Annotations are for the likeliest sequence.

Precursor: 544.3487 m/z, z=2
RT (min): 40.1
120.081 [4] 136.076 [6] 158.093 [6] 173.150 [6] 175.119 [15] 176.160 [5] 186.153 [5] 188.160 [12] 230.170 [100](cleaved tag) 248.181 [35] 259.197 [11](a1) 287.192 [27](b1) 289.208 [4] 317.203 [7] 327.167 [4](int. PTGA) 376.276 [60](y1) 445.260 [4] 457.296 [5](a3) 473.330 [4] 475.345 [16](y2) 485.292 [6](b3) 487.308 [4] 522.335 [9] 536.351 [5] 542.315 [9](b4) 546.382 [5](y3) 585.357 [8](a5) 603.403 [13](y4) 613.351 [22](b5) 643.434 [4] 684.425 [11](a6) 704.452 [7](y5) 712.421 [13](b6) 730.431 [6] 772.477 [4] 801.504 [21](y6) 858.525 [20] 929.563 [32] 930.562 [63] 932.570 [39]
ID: [TMT6plex]-GPTGAVK[TMT6plex], 0.99
PTMs: a TMT 6/10/11-plex tag on the N-terminus and a TMT 6/10/11-plex tag on K7 | Chemical formula: C43[13C]8H88N10[15N]2O13 | Precursor error: +2.3 ppm | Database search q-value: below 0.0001 | From protein: Overexpressed in colon carcinoma 1 protein homolog (P0C913) | Species: Mus musculus | Stretches of unproven order: none

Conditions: Sample origin: Mus musculus. Conditions of this sample: material: spinal cord, Triton X-100 insoluble fraction; extract: 0.5% Triton X-100 insoluble fraction. Proteins were subjected to digestion with trypsin. Instrument | Orbitrap Fusion Lumos.